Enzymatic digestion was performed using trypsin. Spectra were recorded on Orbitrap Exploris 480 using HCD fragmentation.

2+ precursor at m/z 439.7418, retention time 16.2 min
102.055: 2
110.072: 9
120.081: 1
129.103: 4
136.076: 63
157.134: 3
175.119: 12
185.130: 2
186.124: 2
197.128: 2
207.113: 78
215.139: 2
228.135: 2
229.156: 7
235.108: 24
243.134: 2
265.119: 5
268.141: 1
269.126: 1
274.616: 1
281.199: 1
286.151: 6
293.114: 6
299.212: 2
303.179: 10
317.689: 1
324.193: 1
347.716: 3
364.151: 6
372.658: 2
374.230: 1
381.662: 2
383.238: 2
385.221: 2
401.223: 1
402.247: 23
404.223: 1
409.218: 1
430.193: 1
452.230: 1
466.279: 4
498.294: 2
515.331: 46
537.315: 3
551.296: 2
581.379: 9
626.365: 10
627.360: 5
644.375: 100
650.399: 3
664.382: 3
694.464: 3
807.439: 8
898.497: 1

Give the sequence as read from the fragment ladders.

The precursor, m/z 439.7418 with charge state 2+, has neutral mass 877.469 Da.

y ions read from the C-terminal end; the starting point is water plus a proton (19.018):
y1 175.119: +156.101 = R
y2 303.179: +128.060 = Q
y3 402.247: +99.068 = V
y4 515.331: +113.084 = L/I
y5 644.375: +129.044 = E
y6 807.439: +163.064 = Y
From the end of the y ladder to the whole peptide (MH+): 71.04 = A

b series, read from the N-terminus, beginning at a proton (1.007):
b2 235.108: +234.101 = a gap that may be A + Y, or F + S, or H + P (this step gives no order)
b3 364.151: +129.043 = E

Peptide matched to the spectrum: AYELVQR, computed mass 877.466 Da. The masses do not tell L from I, so that choice is not read from the ladders.

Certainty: 99%
Ion assignments: 102.055 -> imm(E) | 136.076 -> imm(Y) | 175.119 -> y_1 | 207.113 -> a_2 | 215.139 -> internal-EL-CO | 228.135 -> internal-VQ | 235.108 -> b_2 | 243.134 -> internal-EL | 265.119 -> internal-YE-CO | 286.151 -> y_2-NH3 | 293.114 -> internal-YE | 303.179 -> y_2 | 364.151 -> b_3 | 385.221 -> y_3-NH3 | 402.247 -> y_3 | 404.223 -> y_6++ | 515.331 -> y_4 | 626.365 -> y_5-H2O | 644.375 -> y_5 | 807.439 -> y_6
Looks chimeric with: HGEDHSVPPHLVNYR/4 at m/z 439.97, with 452.230 -> y_3 | 551.296 -> y_4 | 664.382 -> y_5 | 898.497 -> y_7